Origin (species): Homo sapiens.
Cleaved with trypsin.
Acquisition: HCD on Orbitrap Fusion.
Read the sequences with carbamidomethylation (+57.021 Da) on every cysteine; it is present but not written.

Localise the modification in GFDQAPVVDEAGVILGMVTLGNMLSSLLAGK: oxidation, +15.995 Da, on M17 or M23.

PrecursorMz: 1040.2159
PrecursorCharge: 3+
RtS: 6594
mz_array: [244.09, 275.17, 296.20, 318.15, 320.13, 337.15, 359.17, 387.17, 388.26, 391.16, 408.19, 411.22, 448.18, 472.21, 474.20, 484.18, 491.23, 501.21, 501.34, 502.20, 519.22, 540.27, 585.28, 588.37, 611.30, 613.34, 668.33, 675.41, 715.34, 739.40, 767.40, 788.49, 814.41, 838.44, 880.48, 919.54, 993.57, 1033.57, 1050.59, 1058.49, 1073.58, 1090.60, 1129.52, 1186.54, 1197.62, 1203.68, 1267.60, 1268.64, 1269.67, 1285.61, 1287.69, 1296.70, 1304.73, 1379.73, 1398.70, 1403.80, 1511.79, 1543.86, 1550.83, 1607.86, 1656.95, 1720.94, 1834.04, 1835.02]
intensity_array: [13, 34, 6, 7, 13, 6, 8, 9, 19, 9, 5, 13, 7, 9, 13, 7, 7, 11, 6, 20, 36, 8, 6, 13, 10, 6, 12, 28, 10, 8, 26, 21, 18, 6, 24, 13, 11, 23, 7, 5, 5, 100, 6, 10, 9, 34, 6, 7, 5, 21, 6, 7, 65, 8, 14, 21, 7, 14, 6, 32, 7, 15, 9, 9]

The assignment to M17 agrees with y11 at 1090.60, y12 at 1203.68 and y13 at 1304.73, while the assignment to M23 does not. M17 carries the modification: GFDQAPVVDEAGVILGM[+15.9949]VTLGNMLSSLLAGK.

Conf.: 99%
Fragment annotation:
1090.60,y11
1304.73,y13
519.22,b5
1203.68,y12
275.17,y3
1607.86,y16
675.41,y7
1033.57,y10
1285.61,b13
788.49,y8
1403.80,y14
502.20,b5-NH3
388.26,y4
814.41,b8
1720.94,y17
1543.86,y16-CH4SO
1398.70,b14
588.37,y6
320.13,b3
411.22,internal-PVVD
919.54,y9
244.09,internal-DQ
501.21,b5-H2O
611.30,internal-PVVDEA
1186.54,b12
715.34,b7
1834.04,y18
391.16,internal-FDQ
540.27,internal-PVVDE
318.15,internal-LGM[+15.9949]
1511.79,b15
448.18,b4
491.23,a5
1656.95,y17-CH4SO
1550.83,y15
1129.52,b11
501.34,y5
1267.60,b13-H2O
296.20,internal-PVV
1058.49,b10
1073.58,y11-NH3